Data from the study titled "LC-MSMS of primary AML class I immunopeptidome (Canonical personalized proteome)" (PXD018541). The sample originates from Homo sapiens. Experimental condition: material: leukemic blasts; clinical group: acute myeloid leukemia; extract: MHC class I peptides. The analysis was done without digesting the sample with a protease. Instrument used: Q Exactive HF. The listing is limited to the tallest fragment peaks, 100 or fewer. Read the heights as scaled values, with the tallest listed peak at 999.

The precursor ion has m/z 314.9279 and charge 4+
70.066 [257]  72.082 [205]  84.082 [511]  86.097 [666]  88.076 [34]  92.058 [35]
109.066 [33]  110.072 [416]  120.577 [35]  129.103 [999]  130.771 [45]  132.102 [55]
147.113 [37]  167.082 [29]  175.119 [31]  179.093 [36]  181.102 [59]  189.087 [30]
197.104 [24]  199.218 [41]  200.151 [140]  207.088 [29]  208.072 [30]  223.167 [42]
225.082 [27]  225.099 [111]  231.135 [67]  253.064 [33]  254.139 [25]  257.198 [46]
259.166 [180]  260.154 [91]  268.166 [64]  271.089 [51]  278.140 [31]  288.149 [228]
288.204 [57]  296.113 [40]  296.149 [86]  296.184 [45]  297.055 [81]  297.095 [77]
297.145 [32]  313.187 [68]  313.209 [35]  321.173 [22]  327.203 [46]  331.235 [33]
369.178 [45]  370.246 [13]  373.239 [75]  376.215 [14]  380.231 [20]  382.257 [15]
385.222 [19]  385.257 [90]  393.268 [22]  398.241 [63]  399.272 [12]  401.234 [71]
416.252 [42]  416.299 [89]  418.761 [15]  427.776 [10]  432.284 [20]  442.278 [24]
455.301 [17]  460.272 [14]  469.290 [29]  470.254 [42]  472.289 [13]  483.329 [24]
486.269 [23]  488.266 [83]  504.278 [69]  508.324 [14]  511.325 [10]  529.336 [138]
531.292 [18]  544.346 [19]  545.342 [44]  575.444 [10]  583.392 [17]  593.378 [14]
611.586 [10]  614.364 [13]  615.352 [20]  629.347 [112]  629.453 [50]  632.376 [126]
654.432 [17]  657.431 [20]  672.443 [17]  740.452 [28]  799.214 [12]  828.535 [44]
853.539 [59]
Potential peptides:
1. RMISHSELRK: 99%
Molecular formula: C52H93N19O15S; Calculated mass: 1255.6819 Da; Explained intensity: 50%; Bonds covered: 7 of 9; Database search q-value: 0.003; Neutral mass: 1255.682 Da; Order not fixed by the main ion series: R1-M2, L8-R9
Matched peaks: 84.082 = K-NH3 immonium; 86.097 = L/I immonium; 110.072 = H immonium; 129.103 = y1-H2O; 147.113 = y1; 260.154 = a2; 288.149 = b2; 373.239 = a3; 376.215 = y6-H2O++; 385.222 = y6++; 399.272 = y3-NH3; 401.234 = b3; 416.299 = y3; 460.272 = a4; 470.254 = b4-H2O; 486.269 = SELR internal; 488.266 = b4; 545.342 = y4; 614.364 = y5-H2O; 615.352 = y5-NH3; 632.376 = y5